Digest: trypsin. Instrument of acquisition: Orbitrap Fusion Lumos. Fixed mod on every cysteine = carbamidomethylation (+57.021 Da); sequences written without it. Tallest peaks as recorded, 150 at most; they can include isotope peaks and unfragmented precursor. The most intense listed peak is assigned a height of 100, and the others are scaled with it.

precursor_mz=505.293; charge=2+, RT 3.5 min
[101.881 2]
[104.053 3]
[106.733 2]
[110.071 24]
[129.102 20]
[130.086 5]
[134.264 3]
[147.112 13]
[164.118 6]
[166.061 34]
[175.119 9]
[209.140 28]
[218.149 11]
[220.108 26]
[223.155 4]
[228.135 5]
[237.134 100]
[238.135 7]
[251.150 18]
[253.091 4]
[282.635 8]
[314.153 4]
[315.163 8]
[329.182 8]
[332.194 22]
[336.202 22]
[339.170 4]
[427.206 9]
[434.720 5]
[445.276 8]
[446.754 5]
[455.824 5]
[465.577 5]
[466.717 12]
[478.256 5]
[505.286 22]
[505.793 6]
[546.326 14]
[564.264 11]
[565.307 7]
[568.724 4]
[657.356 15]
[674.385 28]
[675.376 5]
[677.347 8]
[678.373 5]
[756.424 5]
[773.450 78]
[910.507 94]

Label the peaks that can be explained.
110.071 is H immonium, 129.102 is y1-H2O, 130.086 is y1-NH3, 147.112 is y1, 209.140 is a2, 218.149 is y2, 228.135 is internal VQ, 237.134 is b2, 238.135 is b2 iso1, 315.163 is y3-NH3, 329.182 is y6-NH3(2+), 332.194 is y3, 336.202 is b3, 445.276 is y4, 446.754 is y8-H2O(2+), 546.326 is y5, 565.307 is b5, 657.356 is y6-NH3, 674.385 is y6, 756.424 is y7-NH3, 773.450 is y7, 910.507 is y8

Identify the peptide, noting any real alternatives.
VHVQTINAK
Assignment confidence: 99%
Alternatives: none close

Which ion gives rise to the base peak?
That peak, m/z 237.134, is b2: the first 2 residues (VH), charge 1+.

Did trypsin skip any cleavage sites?
The peptide contains none.